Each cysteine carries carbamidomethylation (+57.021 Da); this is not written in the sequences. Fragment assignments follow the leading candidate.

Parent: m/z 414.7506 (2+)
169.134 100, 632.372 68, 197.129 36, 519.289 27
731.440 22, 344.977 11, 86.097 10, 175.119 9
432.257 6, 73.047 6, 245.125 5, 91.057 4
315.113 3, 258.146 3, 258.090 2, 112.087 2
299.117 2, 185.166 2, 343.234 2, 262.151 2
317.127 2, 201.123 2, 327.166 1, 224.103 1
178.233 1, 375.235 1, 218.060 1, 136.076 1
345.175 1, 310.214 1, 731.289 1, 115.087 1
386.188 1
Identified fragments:
| m/z | ion |
|---|---|
| 175.119 | y1 |
| 262.151 | y2 |
| 375.235 | y3 |
| 432.257 | y4 |
| 519.289 | y5 |
| 632.372 | y6 |
| 731.440 | y7 |
| 197.129 | b2 |
| 310.214 | b3 |
| 245.125 | y2-NH3 |
| 169.134 | a2 |
| 201.123 | internal LS |
| 258.146 | internal LSG |
| 345.175 | internal SGLS |
| 86.097 | imm L/I |
| 112.087 | imm R-NH3 |
First choice: PVLSGLSR
Probability correct: 99%
Close rivals: none
Modified residues: none
Calculated monoisotopic mass: 827.4865 Da
Mass error: +0.2 ppm
Explained intensity: 87%
Bond coverage: 7 of 7
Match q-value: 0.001
Neutral mass: 827.487 Da
Specificity: one end was not made by the enzyme
Order taken from the database: none

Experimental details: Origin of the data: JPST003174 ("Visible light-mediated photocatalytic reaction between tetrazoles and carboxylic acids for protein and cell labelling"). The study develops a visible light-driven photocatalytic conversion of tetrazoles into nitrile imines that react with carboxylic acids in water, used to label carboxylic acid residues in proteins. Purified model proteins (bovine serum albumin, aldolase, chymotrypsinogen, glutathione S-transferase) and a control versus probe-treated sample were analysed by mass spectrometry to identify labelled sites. Enzyme: trypsin. How were the ions fragmented? By HCD.